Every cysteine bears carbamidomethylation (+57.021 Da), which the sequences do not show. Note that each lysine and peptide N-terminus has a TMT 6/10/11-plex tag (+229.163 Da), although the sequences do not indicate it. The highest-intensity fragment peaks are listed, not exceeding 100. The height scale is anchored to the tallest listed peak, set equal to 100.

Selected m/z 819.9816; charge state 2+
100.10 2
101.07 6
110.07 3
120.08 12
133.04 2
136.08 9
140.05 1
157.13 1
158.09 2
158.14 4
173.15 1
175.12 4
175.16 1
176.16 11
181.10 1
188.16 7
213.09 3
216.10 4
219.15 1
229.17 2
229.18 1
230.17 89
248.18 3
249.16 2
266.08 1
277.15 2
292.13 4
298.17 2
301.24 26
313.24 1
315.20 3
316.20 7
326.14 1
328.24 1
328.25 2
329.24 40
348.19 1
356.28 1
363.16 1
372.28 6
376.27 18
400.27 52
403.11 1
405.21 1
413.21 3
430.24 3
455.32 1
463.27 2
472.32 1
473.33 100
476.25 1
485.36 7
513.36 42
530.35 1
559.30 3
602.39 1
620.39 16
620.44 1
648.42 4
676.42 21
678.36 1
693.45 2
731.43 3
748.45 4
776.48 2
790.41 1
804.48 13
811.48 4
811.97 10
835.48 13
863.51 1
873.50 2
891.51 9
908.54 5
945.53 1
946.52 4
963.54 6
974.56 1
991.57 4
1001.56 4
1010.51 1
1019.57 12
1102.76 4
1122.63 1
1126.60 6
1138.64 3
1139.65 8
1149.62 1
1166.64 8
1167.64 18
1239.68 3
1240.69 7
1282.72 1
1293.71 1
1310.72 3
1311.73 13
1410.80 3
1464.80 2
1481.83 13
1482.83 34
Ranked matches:
1) VALYQSQFPK - confident, 99%
Monoisotopic mass: 1637.9547 Da
Precursor mass error: -3.7 ppm
Intensity explained: 72%
Bond coverage: 9 of 9
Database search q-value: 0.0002
From protein: Cytochrome c oxidase subunit 4 (NEMVEDRAFT_v1g240152, A7RRF4)
Location: 58-67
Measured neutral mass: 1637.949 Da
Residues the ladder does not order: none
Ions assigned: 101.07 is immonium Q, 120.08 is immonium F, 136.08 is immonium Y, 216.10 is internal QS, 230.17 is whole tag, 249.16 is internal LY-CO, 277.15 is internal LY, 292.13 is internal YQ, 301.24 is a1+, 329.24 is b1+, 348.19 is internal ALY, 363.16 is internal SQF, 372.28 is a2+, 376.27 is y1+, 400.27 is b2+, 405.21 is internal LYQ, 455.32 is y2-H2O+, 473.33 is y2+, 476.25 is internal ALYQ, 485.36 is a3+, 513.36 is b3+, 620.39 is y3+, 648.42 is a4+, 676.42 is b4+, 731.43 is y4-NH3+, 748.45 is y4+, 776.48 is a5+, 804.48 is b5+, 835.48 is y5+, 863.51 is a6+, 873.50 is b6-H2O+, 891.51 is b6+, 945.53 is y6-H2O+, 946.52 is y6-NH3+, 963.54 is y6+, 991.57 is a7+, 1001.56 is b7-H2O+, 1019.57 is b7+, 1126.60 is y7+, 1138.64 is a8+, 1149.62 is b8-NH3+, 1166.64 is b8+, 1239.68 is y8+, 1293.71 is y9-NH3+, 1310.72 is y9+

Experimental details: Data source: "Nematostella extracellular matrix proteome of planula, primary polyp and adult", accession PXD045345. Source organism: Nematostella vectensis. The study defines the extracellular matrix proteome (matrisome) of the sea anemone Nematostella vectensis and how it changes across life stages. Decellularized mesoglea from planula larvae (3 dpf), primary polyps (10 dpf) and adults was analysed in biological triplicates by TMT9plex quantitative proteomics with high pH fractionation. Conditions of this sample: material: decellularized mesoglea (extracellular matrix). The protein sample was treated with trypsin for digestion. Acquired on Q Exactive.